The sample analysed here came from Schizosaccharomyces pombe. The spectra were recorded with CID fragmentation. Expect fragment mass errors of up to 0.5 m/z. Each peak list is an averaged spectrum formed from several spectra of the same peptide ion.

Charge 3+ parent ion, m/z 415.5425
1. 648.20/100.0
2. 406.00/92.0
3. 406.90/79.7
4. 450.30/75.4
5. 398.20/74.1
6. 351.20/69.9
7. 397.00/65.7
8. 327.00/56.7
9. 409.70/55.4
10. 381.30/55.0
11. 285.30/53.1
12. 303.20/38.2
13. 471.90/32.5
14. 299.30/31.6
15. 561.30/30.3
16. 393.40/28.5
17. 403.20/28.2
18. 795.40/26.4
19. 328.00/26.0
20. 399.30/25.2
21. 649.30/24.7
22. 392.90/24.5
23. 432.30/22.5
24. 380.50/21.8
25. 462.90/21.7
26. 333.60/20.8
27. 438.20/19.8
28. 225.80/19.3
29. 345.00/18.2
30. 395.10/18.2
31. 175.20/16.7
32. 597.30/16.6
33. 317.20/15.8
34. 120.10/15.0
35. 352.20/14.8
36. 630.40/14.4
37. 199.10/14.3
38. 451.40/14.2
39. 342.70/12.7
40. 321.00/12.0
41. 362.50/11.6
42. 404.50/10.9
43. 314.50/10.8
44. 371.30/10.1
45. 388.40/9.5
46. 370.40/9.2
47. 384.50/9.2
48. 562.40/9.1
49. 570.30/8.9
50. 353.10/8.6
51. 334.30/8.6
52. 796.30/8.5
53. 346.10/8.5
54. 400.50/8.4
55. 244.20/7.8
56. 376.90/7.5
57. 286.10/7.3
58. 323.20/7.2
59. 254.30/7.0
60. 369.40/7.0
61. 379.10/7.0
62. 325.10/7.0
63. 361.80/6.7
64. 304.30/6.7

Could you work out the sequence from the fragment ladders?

The precursor ion (m/z 415.5425, charge 3+) has a neutral mass of 1243.606 Da.

Series: y; read from: C-terminus; start: water plus a proton (19.018):
y1 175.20: +156.18 = R
y2 303.20: +128.00 = K/Q
y3 432.30: +129.10 = E
y4 561.30: +129.00 = E
y5 648.20: +86.90 = S
y6 795.40: +147.20 = F
Taking the last y ion from MH+ leaves 449.21 = a gap of unknown composition

b ladder, read from the N-terminal end, beginning with a proton (1.007):
b(n) 351.20: +350.19 = a gap of unknown composition
b(n) 450.30: +99.10 = V
b(n) 597.30: +147.00 = F

Partial sequence: [350.19 Da]VFSEE(K/Q)R.

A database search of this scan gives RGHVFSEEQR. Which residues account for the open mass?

350.19 = RGH (calculated 350.181)
Its calculated mass is 1243.606 Da, and the precursor gives 1243.606.

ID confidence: 0.99
Peak labels:
imm F	120.10
y1+	175.20
b4++	225.80
b5++	299.30
y2+	303.20
a3+	323.20
y5++	325.10
b6++	342.70
b3+	351.20
b3+ iso1	352.20
y6++	398.20
parent-H2O+++	409.70
y3+	432.30
b4+	450.30
b4+ iso1	451.40
b8-H2O++	462.90
b8++	471.90
y4+	561.30
y4+ iso1	562.40
b5+	597.30
y5+	648.20
y5+ iso1	649.30
y6+	795.40
y6+ iso1	796.30